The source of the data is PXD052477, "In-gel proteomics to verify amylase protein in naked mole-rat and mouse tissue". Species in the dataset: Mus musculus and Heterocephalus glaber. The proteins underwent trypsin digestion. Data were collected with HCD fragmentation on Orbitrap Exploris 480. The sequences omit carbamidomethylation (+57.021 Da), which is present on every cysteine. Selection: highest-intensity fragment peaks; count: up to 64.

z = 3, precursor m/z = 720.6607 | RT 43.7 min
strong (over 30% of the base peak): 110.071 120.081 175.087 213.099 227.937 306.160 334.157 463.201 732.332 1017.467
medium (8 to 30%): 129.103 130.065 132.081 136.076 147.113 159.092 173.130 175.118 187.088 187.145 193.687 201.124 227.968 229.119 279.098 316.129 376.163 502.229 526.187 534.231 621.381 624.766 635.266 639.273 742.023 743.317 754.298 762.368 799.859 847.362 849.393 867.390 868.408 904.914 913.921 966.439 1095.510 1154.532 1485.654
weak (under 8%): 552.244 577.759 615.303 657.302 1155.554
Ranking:
* FWEVISDEHGIDPTGTYHG, 99%
PTMs: none; Chemical formula: C98H134N24O32; Calculated mass: 2158.9596 Da; Precursor mass error: +0.3 ppm; Share of listed intensity explained: 61%; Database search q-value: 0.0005
Fragment ions:
- 213.099: y2
- 376.163: y3
- 534.231: y5
- 732.332: y7
- 847.362: y8
- 1017.467: y10
- 1154.532: y11
- 577.759: y11^2+
- 743.317: y14^2+
- 799.859: y15^2+
- 849.393: y16^2+
- 913.921: y17^2+
- 334.157: b2
- 463.201: b3
- 904.914: y17-H2O^2+
- 306.160: a2
- 173.130: IS-CO internal
- 201.124: IS internal
- 229.119: EV internal
- 316.129: WE internal
- 657.302: PTGTYH internal
- 110.071: Imm-H
- 120.081: Imm-F
- 136.076: Imm-Y
- 159.092: Imm-W